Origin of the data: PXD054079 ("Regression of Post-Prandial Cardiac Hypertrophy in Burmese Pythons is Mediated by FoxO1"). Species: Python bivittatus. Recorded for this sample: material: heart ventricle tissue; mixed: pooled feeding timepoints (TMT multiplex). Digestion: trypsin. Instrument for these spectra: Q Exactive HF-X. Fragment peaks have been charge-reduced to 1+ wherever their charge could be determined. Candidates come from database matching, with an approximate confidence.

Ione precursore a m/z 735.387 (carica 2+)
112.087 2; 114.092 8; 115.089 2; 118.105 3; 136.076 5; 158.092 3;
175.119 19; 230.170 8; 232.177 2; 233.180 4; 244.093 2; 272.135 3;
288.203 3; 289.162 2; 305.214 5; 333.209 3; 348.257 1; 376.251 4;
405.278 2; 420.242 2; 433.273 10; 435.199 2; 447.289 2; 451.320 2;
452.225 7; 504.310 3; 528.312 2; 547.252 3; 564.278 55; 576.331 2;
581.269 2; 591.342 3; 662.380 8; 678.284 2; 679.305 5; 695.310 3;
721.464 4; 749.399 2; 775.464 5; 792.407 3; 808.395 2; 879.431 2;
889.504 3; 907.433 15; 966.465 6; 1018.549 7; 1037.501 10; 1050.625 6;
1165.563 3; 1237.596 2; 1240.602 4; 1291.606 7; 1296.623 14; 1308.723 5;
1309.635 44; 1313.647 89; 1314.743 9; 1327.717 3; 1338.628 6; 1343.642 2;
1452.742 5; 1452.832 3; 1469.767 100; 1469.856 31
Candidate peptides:
  [TMTpro]-QASAINEYNR (near certain, 99%)
PTMs: a TMTpro tag on the N-terminus
Calculated mass: 1468.7595 Da
Intensity explained: 37%
Backbone bonds with an ion: 9 of 9
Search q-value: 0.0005
Source protein: Laminin subunit gamma-1 (LAMC1, A0A9F2N4C2)
Protein positions: 1554-1563
Organism: Python bivittatus
Precursor neutral mass: 1468.759 Da
Order not fixed by the main ion series: none
Peak labels:
175.12	y1
289.16	y2
452.23	y3
581.27	y4
695.31	y5
808.40	y6
879.43	y7
966.47	y8
1037.50	y9
433.27	b1
504.31	b2
591.34	b3
662.38	b4
775.46	b5
889.50	b6
1018.55	b7
158.09	y1-NH3
272.14	y2-NH3
435.20	y3-NH3
678.28	y5-NH3
405.28	a1
1469.77	prec
112.09	imm(R-NH3)
136.08	imm(Y)
305.21	tag ion